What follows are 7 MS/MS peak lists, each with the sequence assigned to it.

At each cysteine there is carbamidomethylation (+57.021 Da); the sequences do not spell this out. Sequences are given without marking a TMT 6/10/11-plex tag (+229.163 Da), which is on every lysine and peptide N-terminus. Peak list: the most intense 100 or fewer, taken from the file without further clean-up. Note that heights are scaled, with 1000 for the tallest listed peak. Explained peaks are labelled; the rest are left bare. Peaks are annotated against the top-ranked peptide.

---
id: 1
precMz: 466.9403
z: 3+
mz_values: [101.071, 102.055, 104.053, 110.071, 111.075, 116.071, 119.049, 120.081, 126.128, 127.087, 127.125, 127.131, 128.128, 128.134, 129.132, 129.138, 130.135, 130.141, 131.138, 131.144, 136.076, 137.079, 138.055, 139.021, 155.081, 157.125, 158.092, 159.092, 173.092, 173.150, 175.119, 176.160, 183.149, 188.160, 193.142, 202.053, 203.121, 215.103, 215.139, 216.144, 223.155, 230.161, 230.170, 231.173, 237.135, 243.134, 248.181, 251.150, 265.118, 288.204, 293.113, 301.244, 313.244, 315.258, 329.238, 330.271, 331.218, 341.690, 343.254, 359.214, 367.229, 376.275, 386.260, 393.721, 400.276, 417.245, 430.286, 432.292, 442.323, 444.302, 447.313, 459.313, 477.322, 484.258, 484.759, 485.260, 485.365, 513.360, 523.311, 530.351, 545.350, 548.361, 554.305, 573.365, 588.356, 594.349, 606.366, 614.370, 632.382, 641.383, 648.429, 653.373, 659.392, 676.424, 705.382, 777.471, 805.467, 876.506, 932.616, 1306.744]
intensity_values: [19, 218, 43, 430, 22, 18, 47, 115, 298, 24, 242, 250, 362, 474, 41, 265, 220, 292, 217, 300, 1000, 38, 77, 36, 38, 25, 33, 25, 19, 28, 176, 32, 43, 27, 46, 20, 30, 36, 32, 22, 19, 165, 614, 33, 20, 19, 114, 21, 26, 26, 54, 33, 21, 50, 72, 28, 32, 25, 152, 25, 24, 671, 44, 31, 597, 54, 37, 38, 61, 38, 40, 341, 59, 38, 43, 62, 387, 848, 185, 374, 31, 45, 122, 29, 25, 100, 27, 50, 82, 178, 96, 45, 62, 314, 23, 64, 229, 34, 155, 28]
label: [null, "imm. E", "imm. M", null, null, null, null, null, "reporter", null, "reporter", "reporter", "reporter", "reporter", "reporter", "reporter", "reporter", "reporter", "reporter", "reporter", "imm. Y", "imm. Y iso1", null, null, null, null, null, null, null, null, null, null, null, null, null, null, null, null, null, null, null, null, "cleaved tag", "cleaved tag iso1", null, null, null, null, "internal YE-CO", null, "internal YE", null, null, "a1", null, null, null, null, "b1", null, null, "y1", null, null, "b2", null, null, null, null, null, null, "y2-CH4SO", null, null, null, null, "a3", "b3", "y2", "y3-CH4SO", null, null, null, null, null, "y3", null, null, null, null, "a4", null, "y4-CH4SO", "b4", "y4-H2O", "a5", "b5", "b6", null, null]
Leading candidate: LGIYEAM(+15.99)K - 99%
Modified residues: oxidation on M7
Precursor mass error: -0.2 ppm
Backbone bonds with an ion: 7 of 7
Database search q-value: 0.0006

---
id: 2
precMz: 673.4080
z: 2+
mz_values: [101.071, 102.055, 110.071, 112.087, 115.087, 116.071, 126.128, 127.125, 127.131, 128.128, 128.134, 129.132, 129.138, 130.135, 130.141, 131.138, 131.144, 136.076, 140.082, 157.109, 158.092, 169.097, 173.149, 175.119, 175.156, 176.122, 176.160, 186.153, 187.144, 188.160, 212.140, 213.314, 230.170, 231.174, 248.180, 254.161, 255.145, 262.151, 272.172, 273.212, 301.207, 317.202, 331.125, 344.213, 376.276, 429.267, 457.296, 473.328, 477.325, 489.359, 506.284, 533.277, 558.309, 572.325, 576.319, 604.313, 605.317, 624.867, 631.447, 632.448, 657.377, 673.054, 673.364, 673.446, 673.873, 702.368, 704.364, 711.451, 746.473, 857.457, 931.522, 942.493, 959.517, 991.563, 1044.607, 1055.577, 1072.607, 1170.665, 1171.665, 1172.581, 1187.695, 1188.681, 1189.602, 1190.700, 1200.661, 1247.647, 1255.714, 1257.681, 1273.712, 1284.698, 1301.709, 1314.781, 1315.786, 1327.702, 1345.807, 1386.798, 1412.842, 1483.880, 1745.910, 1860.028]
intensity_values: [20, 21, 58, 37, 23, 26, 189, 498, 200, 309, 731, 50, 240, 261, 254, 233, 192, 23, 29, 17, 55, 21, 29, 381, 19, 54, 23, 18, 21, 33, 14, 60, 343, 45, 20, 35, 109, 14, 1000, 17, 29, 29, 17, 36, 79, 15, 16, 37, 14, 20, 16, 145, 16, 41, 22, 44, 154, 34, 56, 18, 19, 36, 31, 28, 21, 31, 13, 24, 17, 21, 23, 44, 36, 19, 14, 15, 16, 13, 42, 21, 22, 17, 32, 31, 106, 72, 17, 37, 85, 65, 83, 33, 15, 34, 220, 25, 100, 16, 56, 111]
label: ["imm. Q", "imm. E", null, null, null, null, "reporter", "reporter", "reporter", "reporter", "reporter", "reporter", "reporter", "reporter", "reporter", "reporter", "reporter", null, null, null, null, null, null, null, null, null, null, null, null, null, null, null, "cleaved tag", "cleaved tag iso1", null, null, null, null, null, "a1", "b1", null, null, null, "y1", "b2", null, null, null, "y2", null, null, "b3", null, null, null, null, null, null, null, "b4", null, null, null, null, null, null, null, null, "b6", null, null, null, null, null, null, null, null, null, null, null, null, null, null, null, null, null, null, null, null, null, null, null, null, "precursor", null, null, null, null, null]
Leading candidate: AQEVAELK - 90%
Modified residues: only the fixed ones
Precursor mass error: -0.3 ppm
Backbone bonds with an ion: 6 of 7
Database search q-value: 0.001

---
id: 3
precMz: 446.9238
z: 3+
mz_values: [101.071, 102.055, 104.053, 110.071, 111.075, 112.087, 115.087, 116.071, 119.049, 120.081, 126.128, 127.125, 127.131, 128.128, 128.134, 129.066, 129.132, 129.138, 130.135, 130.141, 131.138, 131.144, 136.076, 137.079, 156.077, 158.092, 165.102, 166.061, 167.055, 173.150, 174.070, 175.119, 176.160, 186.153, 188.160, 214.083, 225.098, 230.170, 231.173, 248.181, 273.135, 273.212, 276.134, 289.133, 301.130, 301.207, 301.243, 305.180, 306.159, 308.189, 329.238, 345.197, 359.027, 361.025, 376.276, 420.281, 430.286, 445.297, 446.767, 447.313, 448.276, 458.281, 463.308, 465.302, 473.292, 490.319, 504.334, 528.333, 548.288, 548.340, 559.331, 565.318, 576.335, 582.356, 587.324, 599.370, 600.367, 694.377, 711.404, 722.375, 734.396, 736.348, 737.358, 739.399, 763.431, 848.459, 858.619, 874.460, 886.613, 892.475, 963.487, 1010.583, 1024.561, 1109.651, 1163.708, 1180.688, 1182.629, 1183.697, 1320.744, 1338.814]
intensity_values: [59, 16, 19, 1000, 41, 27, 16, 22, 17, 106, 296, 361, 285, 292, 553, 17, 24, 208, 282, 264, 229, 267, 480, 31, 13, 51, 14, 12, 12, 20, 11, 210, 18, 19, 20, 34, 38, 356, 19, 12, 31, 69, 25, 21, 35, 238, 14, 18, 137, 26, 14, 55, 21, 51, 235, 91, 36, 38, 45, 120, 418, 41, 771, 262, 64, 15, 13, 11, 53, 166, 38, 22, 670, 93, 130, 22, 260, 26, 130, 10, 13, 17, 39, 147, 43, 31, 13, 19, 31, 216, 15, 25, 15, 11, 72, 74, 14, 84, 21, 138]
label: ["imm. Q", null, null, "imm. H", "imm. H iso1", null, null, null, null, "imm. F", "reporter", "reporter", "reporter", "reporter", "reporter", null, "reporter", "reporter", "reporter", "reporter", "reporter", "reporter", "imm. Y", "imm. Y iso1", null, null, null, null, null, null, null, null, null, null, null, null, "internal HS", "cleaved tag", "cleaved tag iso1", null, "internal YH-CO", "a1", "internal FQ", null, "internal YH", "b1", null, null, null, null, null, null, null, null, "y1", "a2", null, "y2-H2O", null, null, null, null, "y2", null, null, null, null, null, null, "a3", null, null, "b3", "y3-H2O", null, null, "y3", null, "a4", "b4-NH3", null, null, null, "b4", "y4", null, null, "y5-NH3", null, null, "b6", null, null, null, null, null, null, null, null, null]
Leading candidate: AFQYHSK - 98%
Modified residues: only the fixed ones
Precursor mass error: -0.1 ppm
Backbone bonds with an ion: 5 of 6
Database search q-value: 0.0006

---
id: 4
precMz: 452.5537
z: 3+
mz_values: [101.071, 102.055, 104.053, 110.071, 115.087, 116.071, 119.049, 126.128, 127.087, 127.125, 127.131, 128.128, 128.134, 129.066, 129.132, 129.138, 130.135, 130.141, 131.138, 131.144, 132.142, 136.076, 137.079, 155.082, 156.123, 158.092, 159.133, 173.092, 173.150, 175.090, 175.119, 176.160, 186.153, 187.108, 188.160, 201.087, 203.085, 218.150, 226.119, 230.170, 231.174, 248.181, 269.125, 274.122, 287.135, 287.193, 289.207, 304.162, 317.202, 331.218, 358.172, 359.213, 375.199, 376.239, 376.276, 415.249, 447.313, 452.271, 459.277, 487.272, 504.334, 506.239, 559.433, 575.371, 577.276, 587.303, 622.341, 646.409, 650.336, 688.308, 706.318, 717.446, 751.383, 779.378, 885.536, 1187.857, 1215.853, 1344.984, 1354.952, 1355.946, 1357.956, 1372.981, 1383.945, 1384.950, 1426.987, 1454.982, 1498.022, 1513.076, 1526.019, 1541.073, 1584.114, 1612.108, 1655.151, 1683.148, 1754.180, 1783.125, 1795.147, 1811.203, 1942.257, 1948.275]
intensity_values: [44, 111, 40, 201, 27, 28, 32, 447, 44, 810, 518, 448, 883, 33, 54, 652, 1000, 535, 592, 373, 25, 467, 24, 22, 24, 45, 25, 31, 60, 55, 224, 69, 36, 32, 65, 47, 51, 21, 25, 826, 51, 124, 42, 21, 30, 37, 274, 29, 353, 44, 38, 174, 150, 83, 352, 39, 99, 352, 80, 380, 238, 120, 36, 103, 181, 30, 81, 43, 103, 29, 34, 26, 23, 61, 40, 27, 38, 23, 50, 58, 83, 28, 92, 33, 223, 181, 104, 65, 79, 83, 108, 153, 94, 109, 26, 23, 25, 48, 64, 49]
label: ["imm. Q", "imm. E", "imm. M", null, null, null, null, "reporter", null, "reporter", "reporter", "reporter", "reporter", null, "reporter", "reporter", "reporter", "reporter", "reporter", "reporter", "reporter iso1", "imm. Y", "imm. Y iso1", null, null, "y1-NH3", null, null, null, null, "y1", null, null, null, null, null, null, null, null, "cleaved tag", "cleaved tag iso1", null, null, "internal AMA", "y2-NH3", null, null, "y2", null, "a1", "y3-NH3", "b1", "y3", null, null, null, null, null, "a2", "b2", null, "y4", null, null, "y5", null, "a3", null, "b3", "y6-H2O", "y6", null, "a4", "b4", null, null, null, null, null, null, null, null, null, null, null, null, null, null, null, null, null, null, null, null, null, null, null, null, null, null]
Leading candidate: EQYEAMAER - 99%
Modified residues: only the fixed ones
Precursor mass error: +0.2 ppm
Backbone bonds with an ion: 8 of 8
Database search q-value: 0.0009

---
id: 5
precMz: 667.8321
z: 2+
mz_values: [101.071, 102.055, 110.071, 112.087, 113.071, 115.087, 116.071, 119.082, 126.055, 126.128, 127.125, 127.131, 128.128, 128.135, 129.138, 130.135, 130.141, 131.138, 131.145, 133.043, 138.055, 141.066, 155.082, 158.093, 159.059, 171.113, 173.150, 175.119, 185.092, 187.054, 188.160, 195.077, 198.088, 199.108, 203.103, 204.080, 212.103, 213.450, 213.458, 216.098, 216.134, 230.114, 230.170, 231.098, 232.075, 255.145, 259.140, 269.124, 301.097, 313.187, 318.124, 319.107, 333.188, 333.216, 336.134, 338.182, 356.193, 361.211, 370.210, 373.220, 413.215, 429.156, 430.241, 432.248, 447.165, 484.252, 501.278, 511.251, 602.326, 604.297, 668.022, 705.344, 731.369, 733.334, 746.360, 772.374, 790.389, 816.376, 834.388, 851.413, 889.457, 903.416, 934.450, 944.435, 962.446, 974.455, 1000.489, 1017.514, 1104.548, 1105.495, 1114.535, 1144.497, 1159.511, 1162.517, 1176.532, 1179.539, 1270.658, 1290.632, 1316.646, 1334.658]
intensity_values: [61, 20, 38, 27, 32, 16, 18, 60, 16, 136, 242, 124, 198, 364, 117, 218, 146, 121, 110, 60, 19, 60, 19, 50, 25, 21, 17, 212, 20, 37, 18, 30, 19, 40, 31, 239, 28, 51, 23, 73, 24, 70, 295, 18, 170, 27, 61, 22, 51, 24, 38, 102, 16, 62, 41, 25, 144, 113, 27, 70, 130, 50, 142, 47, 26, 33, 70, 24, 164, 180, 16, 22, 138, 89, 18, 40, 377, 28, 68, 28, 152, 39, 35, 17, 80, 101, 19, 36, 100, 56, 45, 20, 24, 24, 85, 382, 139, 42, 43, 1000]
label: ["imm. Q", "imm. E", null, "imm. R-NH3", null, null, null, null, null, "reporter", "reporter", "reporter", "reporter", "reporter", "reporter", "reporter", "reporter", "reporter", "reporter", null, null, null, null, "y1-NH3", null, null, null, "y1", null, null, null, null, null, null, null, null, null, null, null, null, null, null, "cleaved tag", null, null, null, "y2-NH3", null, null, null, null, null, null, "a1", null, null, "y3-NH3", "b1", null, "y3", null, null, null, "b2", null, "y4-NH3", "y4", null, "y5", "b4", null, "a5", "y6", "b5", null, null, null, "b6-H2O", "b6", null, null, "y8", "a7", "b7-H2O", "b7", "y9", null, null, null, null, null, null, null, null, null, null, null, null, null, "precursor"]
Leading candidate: MAGDETQPTR - 99%
Modified residues: only the fixed ones
Precursor mass error: -0.2 ppm
Backbone bonds with an ion: 7 of 9
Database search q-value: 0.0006

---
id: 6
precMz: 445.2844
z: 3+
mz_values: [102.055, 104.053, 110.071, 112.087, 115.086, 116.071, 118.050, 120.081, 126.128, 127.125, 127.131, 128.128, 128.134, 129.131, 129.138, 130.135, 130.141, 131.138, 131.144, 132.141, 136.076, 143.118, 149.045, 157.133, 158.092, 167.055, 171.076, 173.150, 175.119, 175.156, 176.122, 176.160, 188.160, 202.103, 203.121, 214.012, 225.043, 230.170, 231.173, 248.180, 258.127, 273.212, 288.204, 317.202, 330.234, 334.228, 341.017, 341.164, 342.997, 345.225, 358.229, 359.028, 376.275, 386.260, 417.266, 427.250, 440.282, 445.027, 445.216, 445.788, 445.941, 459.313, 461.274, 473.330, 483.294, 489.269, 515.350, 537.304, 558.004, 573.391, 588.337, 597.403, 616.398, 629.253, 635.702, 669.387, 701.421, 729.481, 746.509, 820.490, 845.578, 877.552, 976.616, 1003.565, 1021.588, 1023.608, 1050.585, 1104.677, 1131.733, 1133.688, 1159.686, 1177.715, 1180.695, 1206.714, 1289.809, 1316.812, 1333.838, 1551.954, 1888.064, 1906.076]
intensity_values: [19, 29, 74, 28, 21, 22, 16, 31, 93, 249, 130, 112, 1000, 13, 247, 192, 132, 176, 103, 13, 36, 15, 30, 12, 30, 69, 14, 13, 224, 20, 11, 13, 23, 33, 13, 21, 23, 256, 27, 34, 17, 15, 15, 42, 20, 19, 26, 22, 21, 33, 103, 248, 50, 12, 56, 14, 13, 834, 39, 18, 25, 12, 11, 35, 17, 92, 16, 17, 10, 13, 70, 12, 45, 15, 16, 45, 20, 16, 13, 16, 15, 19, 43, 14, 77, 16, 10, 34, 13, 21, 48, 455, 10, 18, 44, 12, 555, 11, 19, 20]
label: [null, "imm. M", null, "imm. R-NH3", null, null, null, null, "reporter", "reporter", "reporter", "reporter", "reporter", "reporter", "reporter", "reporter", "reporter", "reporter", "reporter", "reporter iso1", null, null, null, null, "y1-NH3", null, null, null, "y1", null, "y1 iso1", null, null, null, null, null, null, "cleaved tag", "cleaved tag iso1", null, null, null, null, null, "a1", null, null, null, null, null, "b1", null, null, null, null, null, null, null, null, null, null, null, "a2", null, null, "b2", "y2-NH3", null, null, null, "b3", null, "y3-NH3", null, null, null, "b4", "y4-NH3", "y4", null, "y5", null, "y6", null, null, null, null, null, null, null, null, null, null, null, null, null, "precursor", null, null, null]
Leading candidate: QMVITKR - 98%
Modified residues: only the fixed ones
Precursor mass error: -0.3 ppm
Backbone bonds with an ion: 5 of 6
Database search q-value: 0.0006

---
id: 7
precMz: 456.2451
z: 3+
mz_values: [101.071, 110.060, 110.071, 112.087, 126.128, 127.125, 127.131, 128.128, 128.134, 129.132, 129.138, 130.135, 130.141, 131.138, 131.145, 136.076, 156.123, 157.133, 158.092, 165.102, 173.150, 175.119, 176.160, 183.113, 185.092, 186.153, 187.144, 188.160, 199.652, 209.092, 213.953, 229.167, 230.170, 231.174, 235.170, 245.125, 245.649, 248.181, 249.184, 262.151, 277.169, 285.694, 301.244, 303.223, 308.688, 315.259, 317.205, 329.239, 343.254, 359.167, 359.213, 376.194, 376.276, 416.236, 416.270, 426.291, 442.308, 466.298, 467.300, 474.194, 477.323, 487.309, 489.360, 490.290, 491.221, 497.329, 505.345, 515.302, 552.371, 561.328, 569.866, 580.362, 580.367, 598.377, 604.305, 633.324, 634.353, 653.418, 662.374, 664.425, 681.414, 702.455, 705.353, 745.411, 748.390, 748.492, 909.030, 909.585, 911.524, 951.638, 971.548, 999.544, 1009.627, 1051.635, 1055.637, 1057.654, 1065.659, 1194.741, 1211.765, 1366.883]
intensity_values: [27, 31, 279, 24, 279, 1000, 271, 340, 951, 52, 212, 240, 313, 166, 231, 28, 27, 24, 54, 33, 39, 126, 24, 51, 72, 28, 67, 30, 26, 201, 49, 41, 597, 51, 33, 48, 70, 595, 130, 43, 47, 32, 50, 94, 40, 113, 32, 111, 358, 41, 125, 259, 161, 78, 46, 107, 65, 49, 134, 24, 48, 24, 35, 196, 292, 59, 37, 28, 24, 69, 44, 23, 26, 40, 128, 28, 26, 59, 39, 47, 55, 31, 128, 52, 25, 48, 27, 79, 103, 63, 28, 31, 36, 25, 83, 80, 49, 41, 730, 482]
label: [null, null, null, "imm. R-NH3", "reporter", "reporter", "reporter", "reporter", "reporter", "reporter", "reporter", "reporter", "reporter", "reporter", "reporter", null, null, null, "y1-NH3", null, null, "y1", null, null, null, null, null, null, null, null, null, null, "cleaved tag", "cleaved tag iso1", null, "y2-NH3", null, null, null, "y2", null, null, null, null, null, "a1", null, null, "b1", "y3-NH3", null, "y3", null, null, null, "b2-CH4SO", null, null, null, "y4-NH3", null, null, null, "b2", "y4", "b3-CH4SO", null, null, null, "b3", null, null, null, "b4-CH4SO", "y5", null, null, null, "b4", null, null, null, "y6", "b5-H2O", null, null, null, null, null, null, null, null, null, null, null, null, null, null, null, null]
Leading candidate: IM(+15.99)ATTIDNSR - 99%
Modified residues: oxidation on M2
Precursor mass error: +0.7 ppm
Backbone bonds with an ion: 9 of 9
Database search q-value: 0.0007

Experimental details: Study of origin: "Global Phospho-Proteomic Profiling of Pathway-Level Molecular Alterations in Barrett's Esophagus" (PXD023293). The biological source of the sample is Homo sapiens. Peptides were generated by digestion with trypsin. Spectra were acquired on Q Exactive HF-X. Fragments with a clear isotope pattern were recalculated as singly charged ions.